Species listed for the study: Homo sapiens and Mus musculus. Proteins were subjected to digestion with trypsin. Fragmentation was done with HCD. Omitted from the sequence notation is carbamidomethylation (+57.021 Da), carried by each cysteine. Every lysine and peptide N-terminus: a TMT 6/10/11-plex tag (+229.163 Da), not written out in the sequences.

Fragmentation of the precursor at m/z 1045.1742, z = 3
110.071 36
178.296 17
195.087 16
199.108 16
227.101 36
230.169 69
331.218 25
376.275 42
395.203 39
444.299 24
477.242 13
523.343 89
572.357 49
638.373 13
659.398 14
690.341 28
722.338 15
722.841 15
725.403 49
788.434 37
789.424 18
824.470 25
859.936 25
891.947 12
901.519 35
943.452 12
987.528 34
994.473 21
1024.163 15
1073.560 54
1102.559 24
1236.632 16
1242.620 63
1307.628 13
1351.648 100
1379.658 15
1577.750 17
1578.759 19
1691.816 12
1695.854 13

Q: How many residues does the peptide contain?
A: A total of 23 residues.

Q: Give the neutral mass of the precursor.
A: Subtract 1.00728 from the m/z and multiply the result by 3: 3132.501 Da.

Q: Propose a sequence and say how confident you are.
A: TIQSELGDYDPELHGM(+15.99)DYVSDFK
Assignment confidence: 0.98

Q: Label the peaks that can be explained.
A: Imm-H = 110.07, int. HG = 195.09, int. PE-CO = 199.11, int. PE = 227.10, cleaved tag = 230.17, b1 = 331.22, y1 = 376.28, b2 = 444.30, int. PELH = 477.24, y2 = 523.34, b3 = 572.36, y3 = 638.37, b4 = 659.40, y10-CH4SO++ = 690.34, y10++ = 722.34, y10++ isotope = 722.84, y4 = 725.40, b5 = 788.43, y5 = 824.47, y13-CH4SO++ = 859.94, y13++ = 891.95, b6 = 901.52, y6 = 987.53, b8 = 1073.56, y7 = 1102.56, b9 = 1236.63, y9-CH4SO = 1242.62, b10 = 1351.65, b12 = 1577.75, b12 isotope = 1578.76

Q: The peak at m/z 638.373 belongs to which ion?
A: The ion at m/z 638.373 is y3, corresponding to the last 3 residues (DFK), charge 1+.

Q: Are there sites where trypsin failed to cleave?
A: No missed sites.